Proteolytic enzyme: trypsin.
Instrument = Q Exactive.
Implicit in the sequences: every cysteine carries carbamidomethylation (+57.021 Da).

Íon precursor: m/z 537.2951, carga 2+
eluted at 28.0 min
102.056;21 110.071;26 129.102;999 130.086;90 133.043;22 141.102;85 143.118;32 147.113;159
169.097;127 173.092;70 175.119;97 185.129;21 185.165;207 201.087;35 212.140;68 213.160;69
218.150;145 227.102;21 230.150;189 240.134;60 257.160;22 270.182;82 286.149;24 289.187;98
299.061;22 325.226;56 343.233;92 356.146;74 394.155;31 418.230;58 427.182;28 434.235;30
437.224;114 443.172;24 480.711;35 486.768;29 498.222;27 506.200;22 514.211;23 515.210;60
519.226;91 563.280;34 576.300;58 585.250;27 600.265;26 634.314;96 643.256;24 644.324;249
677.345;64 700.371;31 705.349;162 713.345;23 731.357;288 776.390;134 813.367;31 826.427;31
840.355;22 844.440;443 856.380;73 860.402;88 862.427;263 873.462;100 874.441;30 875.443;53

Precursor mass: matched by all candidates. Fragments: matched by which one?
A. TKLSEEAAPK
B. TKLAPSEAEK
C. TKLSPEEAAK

C
Matching the b and y ions to the spectrum gives 7 for A, 6 for B and 10 for C.

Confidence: secure, 99%
Matched peaks:
129.102 → y(1)-H2O
844.440 → y(8)
731.357 → y(7)
644.324 → y(6)
230.150 → b(2)
147.113 → y(1)
218.150 → y(2)
289.187 → y(3)
343.233 → b(3)
130.086 → y(1)-NH3
356.146 → int(PEE)
212.140 → b(2)-H2O
418.230 → y(4)
325.226 → b(3)-H2O
826.427 → y(8)-H2O
486.768 → y(9)++
427.182 → int(PEEA)
498.222 → int(PEEAA)
713.345 → y(7)-H2O
102.056 → E immonium